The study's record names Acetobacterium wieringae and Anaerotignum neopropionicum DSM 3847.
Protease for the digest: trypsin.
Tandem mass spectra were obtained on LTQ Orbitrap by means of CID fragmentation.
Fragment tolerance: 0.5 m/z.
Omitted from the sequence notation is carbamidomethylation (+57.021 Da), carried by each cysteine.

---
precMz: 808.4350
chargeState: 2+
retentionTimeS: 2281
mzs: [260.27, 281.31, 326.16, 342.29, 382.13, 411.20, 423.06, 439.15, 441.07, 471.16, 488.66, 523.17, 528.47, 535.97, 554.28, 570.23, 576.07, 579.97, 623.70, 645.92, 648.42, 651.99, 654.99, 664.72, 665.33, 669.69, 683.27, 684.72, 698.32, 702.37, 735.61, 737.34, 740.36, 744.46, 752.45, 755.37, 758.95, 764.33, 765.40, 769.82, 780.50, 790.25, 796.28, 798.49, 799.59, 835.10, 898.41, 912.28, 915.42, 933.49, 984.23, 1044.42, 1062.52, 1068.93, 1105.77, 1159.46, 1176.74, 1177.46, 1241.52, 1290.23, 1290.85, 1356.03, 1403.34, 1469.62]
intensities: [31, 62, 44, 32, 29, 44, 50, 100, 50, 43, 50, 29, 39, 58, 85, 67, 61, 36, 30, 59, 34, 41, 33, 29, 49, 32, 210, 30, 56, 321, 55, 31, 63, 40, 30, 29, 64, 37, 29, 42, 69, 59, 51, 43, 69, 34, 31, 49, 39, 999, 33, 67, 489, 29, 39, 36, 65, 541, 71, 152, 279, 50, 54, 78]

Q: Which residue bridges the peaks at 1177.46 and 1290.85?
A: gap=113.39; residue=leucine or isoleucine (L/I); residue mass=113.08

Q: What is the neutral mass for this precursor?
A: That works out to 1614.855 Da: (m/z − 1.00728) × 2.

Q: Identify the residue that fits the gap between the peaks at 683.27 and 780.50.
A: The gap is 97.23, which matches proline (P), residue mass 97.05.

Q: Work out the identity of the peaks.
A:
260.27 → y2 +LK
648.42 → y5 +CLD
933.49 → y8 +PTS
1062.52 → y9 +E
1177.46 → y10 +D
1290.85 → y11 +L
645.92 → y11 2+
702.37 → y12 2+ +L
758.95 → y13 2+ +L
326.16 → b3 +VLL
439.15 → b4 +L
554.28 → b5 +D
683.27 → b6 +E
780.50 → b7 +P
1241.52 → b11
1469.62 → b13 +DL
471.16 → y4-NH3
915.42 → y8-H2O
1044.42 → y9-H2O
1159.46 → y10-H2O
665.33 → b6-H2O
411.20 → a4

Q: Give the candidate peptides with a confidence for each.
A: VLLLDEPTSCLDLK (99%)

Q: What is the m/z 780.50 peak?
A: Peak at m/z 780.50, assigned b7: the first 7 residues (VLLLDEP), charge 1+.

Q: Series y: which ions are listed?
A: y2, y5, y8, y9, y10, y11, y12 and y13.

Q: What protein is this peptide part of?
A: ABC transporter ATP-binding protein (fhuC, A0A1F2PD54, Acetobacterium wieringae), residues 156 to 169 (other genes whose proteins hold it: 1).

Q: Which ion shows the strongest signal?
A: m/z 933.49, ion y8, the last 8 residues (PTSCLDLK), charge 1+.